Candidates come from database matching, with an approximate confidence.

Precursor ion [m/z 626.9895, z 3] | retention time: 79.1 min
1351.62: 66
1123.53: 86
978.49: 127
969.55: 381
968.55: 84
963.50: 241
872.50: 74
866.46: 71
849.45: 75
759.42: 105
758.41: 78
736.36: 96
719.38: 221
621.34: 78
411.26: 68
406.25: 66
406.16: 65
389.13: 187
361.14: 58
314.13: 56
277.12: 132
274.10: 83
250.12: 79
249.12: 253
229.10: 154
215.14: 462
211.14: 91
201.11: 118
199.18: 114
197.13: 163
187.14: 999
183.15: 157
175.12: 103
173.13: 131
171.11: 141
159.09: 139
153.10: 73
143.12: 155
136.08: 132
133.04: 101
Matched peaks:
406.25  y3
719.38  y6
963.50  y8
1123.53  y9
1351.62  y11
215.14  b2
197.13  b2-H2O
411.26  b4-H2O
187.14  a2
201.11  internal PM-CO
229.10  internal PM
314.13  internal PTD
389.13  internal PMC(+57.02)
133.04  immonium C(cam)
Interpretation: TLITVPMC(+57.02)PFPTDMKK - probable, 90%
Formula: C84H139N19O23S3
Precursor error: +0.7 ppm
Share of listed intensity explained: 49%
Cleavages seen: 6 of 15
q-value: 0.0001
Precursor neutral mass: 1877.947 Da
Residues whose order the peaks leave open: T1-L2, I3-V5, P6-M7, P9-F10, P11-D13, M14-K16

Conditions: Digestion: trypsin. The instrument in this experiment was Q Exactive.